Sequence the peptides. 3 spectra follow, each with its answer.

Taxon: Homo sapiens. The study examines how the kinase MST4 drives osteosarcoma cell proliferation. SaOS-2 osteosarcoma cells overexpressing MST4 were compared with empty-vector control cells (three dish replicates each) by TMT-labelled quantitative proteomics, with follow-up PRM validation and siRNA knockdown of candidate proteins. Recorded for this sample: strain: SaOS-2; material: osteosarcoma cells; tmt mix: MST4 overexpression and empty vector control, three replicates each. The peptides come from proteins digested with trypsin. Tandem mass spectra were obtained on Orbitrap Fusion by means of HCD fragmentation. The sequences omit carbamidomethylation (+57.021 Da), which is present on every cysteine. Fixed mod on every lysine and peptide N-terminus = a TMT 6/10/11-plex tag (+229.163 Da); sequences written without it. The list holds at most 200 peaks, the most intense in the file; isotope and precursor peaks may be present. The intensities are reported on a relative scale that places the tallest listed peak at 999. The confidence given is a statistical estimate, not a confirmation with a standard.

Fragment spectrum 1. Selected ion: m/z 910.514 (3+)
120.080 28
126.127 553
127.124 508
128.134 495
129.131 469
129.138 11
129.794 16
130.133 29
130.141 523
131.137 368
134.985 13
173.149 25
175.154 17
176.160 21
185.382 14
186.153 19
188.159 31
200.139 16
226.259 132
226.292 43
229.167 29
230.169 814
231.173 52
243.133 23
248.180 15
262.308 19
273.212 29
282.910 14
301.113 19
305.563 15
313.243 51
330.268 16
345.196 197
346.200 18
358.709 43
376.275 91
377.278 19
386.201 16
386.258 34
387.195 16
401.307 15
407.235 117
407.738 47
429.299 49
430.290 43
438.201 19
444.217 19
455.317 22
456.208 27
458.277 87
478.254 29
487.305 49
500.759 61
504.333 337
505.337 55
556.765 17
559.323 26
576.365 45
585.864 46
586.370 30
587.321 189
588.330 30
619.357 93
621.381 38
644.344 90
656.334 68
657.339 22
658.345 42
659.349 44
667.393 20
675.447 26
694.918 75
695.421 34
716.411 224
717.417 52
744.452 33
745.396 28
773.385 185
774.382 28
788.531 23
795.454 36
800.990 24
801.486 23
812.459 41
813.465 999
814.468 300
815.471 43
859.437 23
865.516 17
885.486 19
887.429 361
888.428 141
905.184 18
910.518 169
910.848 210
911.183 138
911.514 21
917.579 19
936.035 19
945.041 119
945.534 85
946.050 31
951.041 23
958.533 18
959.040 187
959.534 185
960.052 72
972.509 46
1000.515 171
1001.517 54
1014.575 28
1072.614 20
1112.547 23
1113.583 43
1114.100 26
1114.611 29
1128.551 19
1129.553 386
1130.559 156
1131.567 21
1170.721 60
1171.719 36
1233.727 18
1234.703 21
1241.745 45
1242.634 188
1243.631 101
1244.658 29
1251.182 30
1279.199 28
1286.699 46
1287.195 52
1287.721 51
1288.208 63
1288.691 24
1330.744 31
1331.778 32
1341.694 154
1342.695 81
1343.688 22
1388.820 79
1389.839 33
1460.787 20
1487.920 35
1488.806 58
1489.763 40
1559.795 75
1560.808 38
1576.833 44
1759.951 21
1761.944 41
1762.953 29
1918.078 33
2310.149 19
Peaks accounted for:
376.275: y1 +K
504.333: y2 +Q
619.357: y3 +D
716.411: y4 +P
358.709: y4^2
813.465: y5 +P
407.235: y5^2
1170.721: y6 +K
585.864: y6^2
1241.745: y7 +A
621.381: y7^2
1388.820: y8 +F
694.918: y8^2
744.452: y9^2 +V
800.990: y10^2 +I
865.516: y11^2 +E
345.196: b1 +D
458.277: b2 +L
587.321: b3 +E
644.344: b4 +G
773.385: b5 +E
887.429: b6 +N
1000.515: b7 +I
1129.553: b8 +E
1242.634: b9 +I
1341.694: b10 +V
1559.795: b12 +FA
959.040: b13^2 +K
487.305: y2-NH3
795.454: y5-H2O
430.290: a2
559.323: a3
859.437: a6
910.518: p^3
243.133: internal LE
301.113: internal GEN
401.307: internal AK-CO
429.299: internal AK
455.317: internal KP
576.365: internal FAK
667.393: internal KPPD
120.080: imm. F
230.169: cleaved tag
126.127: reporter ion
127.124: reporter ion
128.134: reporter ion
129.131: reporter ion
129.138: reporter ion
130.133: reporter ion
130.141: reporter ion
131.137: reporter ion
231.173: cleaved tag isotope
346.200: b1 isotope
377.278: y1 isotope
407.738: y5^2 isotope
505.337: y2 isotope
586.370: y6^2 isotope
695.421: y8^2 isotope
717.417: y4 isotope
774.382: b5 isotope
801.486: y10^2 isotope
814.468: y5 isotope
815.471: y5 2nd isotope
888.428: b6 isotope
910.848: p^3 isotope
911.183: p^3 2nd isotope
911.514: p^3 3rd isotope
959.534: b13^2 isotope
1001.517: b7 isotope
1130.559: b8 isotope
1131.567: b8 2nd isotope
1171.719: y6 isotope
1243.631: b9 isotope
1342.695: b10 isotope
1343.688: b10 2nd isotope
1560.808: b12 isotope
Best hit: DLEGENIEIVFAKPPDQK, 0.99
Monoisotopic mass: 2728.5256 Da; Taxon: Homo sapiens

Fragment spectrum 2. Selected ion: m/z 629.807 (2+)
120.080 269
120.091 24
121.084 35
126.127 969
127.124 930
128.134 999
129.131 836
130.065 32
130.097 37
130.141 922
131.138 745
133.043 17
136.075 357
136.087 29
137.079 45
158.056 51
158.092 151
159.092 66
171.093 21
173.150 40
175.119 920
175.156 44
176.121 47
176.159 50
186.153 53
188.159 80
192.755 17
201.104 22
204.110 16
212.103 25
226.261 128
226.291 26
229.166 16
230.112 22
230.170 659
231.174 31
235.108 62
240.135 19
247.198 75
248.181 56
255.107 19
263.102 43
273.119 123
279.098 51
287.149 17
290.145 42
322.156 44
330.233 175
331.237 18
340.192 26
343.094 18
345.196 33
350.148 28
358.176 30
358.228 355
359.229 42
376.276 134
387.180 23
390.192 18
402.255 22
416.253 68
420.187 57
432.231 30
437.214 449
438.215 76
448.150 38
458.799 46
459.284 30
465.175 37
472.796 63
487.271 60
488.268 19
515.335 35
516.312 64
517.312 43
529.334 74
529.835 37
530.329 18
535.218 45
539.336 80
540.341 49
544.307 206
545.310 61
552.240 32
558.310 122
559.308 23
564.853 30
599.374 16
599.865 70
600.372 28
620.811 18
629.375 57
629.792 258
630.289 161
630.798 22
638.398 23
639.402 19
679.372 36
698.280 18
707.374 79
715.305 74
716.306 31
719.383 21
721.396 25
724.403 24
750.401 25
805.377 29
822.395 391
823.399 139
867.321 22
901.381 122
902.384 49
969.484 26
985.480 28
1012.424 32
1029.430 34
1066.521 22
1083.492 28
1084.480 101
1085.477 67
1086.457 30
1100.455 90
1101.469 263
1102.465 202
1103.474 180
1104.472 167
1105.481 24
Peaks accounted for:
175.119: y1 +R
290.145: y2 +D
437.214: y3 +F
552.240: y4 +D
715.305: y5 +Y
901.381: y6 +W
358.228: b1 +Q
544.307: b2 +W
707.374: b3 +Y
822.395: b4 +D
1084.480: b6 +FD
158.092: y1-NH3
273.119: y2-NH3
420.187: y3-NH3
535.218: y4-NH3
698.280: y5-NH3
805.377: b4-NH3
330.233: a1
516.312: a2
679.372: a3
235.108: internal DF-CO
263.102: internal DF
279.098: internal YD
322.156: internal WY-CO
350.148: internal WY
465.175: internal WYD
120.080: imm. F
136.075: imm. Y
159.092: imm. W
230.170: cleaved tag
126.127: reporter ion
127.124: reporter ion
128.134: reporter ion
129.131: reporter ion
130.141: reporter ion
131.138: reporter ion
121.084: imm. F isotope
137.079: imm. Y isotope
176.121: y1 isotope
231.174: cleaved tag isotope
331.237: a1 isotope
359.229: b1 isotope
438.215: y3 isotope
517.312: a2 isotope
545.310: b2 isotope
716.306: y5 isotope
823.399: b4 isotope
902.384: y6 isotope
1085.477: b6 isotope
Best hit: QWYDFDR, 0.99
Monoisotopic mass: 1257.5981 Da; Taxon: Homo sapiens

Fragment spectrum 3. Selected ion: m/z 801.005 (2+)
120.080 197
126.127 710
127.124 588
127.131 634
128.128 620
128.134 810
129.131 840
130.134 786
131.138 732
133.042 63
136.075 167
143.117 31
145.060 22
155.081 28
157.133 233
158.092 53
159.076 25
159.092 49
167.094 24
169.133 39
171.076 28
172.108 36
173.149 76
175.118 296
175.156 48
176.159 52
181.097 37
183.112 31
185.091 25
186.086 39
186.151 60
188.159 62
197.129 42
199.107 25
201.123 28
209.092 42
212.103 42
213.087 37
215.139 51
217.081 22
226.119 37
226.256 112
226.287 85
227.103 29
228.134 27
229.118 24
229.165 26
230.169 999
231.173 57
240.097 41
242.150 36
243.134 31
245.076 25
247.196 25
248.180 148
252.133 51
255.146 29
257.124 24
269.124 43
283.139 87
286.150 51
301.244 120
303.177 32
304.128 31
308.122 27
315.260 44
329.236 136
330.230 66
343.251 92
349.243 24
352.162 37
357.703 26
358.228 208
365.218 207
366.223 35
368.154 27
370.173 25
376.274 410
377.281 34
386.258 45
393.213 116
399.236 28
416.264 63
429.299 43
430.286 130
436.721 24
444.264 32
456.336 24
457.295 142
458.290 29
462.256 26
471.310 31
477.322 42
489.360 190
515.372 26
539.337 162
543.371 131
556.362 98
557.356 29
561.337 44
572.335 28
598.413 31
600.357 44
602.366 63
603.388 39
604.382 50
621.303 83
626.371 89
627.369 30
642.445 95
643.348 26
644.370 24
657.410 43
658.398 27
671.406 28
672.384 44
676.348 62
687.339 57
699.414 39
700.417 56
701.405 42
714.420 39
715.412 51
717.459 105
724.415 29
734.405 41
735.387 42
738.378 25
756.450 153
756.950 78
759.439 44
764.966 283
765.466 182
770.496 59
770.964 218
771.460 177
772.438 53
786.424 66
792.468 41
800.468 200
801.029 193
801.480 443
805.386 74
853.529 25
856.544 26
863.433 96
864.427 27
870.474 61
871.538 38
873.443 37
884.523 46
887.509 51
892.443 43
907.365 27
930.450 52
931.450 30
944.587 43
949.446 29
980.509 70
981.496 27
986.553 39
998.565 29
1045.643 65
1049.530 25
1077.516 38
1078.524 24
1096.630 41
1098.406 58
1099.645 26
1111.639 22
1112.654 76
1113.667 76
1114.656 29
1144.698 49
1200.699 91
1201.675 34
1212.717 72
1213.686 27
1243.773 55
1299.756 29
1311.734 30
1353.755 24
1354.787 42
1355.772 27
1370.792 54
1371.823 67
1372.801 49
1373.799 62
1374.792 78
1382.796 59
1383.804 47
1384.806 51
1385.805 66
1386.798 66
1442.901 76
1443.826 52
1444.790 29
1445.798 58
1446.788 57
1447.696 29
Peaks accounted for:
376.274: y1 +K
489.360: y2 +L
604.382: y3 +D
717.459: y4 +I
944.587: y7 +GGI
1045.643: y8 +T
1144.698: y9 +V
1243.773: y10 +V
358.228: b1 +Q
457.295: b2 +V
556.362: b3 +V
657.410: b4 +T
714.420: b5 +G
884.523: b7 +GI
1112.654: b9 +ID
539.337: b3-NH3
330.230: a1
429.299: a2
856.544: a7
230.169: cleaved tag
126.127: reporter ion
127.124: reporter ion
127.131: reporter ion
128.128: reporter ion
128.134: reporter ion
129.131: reporter ion
130.134: reporter ion
131.138: reporter ion
231.173: cleaved tag isotope
377.281: y1 isotope
1113.667: b9 isotope
Best hit: QVVTGGIIDLK, 0.99
Monoisotopic mass: 1599.9965 Da; Taxon: Homo sapiens